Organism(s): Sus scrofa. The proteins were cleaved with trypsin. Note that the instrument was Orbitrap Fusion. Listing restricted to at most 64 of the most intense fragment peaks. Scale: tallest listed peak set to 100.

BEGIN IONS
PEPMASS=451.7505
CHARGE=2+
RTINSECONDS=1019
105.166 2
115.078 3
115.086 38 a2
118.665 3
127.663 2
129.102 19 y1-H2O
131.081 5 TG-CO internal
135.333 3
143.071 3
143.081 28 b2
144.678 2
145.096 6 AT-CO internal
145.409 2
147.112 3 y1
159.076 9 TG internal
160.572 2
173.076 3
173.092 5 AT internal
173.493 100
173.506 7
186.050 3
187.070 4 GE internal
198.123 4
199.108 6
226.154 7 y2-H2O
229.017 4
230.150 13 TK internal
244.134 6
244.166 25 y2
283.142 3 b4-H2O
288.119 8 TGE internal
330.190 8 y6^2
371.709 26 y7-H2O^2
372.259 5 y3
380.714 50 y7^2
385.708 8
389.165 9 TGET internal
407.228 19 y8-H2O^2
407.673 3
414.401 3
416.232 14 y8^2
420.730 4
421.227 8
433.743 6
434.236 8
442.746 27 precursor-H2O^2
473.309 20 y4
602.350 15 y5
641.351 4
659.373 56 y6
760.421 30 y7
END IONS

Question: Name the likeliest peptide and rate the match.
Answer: AATGETKPK
ID confidence: 0.99

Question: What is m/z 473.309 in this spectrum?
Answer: The ion y4 accounts for m/z 473.309: the last 4 residues (TKPK), charge 1+.

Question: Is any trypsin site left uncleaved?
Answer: Missed sites: 0.